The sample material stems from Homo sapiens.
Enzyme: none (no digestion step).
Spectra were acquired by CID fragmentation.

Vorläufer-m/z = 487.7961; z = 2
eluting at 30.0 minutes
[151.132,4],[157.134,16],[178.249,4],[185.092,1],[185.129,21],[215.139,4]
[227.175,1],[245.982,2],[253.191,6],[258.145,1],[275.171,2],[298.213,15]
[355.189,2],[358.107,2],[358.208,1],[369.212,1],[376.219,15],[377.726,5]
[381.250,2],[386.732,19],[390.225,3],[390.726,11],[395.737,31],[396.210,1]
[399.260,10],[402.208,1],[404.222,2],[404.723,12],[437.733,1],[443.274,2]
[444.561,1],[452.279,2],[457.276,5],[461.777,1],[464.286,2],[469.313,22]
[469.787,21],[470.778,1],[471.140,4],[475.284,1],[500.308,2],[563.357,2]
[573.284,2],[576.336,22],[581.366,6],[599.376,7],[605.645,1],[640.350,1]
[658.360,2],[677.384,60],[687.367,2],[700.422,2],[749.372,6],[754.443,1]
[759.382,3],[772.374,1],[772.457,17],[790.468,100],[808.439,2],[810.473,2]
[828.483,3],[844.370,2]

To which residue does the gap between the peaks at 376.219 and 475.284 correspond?
Measured gap 99.065 versus residue mass 99.068: a match to valine (V).

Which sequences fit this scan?
AILTTVTQK
Posterior probability: 99%

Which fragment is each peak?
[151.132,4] none,[157.134,16] a2,[178.249,4] none,[185.092,1] none,[185.129,21] b2,[215.139,4] internal LT
[227.175,1] internal IL,[245.982,2] none,[253.191,6] none,[258.145,1] y2-17,[275.171,2] y2,[298.213,15] b3
[355.189,2] none,[358.107,2] none,[358.208,1] y3-18,[369.212,1] none,[376.219,15] y3,[377.726,5] none
[381.250,2] b4-18,[386.732,19] y7-18^2,[390.225,3] none,[390.726,11] none,[395.737,31] y7^2,[396.210,1] none
[399.260,10] b4,[402.208,1] none,[404.222,2] none,[404.723,12] none,[437.733,1] none,[443.274,2] y8-18^2
[444.561,1] none,[452.279,2] y8^2,[457.276,5] y4-18,[461.777,1] none,[464.286,2] none,[469.313,22] none
[469.787,21] none,[470.778,1] none,[471.140,4] none,[475.284,1] y4,[500.308,2] b5,[563.357,2] none
[573.284,2] none,[576.336,22] y5,[581.366,6] b6-18,[599.376,7] b6,[605.645,1] none,[640.350,1] none
[658.360,2] none,[677.384,60] y6,[687.367,2] none,[700.422,2] b7,[749.372,6] none,[754.443,1] none
[759.382,3] none,[772.374,1] none,[772.457,17] y7-18,[790.468,100] y7,[808.439,2] none,[810.473,2] b8-18
[828.483,3] b8,[844.370,2] none